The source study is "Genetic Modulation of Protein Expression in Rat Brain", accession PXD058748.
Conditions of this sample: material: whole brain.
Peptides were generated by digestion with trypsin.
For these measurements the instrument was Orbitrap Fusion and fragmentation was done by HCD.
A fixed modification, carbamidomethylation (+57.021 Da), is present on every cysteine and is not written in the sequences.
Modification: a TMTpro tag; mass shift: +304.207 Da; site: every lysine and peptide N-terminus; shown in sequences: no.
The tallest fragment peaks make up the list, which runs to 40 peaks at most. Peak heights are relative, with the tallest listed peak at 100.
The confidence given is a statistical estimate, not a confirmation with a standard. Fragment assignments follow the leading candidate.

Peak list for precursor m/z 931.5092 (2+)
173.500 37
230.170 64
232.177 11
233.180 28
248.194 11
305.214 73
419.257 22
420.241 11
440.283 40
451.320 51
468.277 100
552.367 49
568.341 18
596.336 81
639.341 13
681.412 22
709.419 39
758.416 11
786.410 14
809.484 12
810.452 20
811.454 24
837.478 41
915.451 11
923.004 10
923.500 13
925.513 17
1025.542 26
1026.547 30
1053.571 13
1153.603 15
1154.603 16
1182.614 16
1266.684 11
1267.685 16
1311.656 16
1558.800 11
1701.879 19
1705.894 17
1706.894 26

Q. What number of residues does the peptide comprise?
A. Its length is 10 residues.

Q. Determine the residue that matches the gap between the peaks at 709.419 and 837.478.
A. The match is glutamine (Q): gap 128.059, residue mass 128.059.

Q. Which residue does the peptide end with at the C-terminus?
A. Lysine [K].

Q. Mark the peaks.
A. 451.320 -> y1 +K; 552.367 -> y2 +T; 681.412 -> y3 +E; 810.452 -> y4 +E; 1025.542 -> y6 +SQ; 1153.603 -> y7 +Q; 1266.684 -> y8 +L; 468.277 -> b1 +Y; 596.336 -> b2 +Q; 709.419 -> b3 +L; 837.478 -> b4 +Q; 440.283 -> a1; 568.341 -> a2; 809.484 -> a4; 923.004 -> p-NH3(2+); 305.214 -> intact tag; 923.500 -> p-NH3(2+) iso1; 1026.547 -> y6 iso1; 1154.603 -> y7 iso1; 1267.685 -> y8 iso1

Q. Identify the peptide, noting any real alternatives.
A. {"YQLQSQEETK": 0.99}

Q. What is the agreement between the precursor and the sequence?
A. We calculate m/z 931.5112, so the error is -2.1 ppm.

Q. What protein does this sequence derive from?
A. Neuron navigator 1 (Nav1, D4A5I4), residues 1225 to 1234 (not unique: other genes encoding it, 1).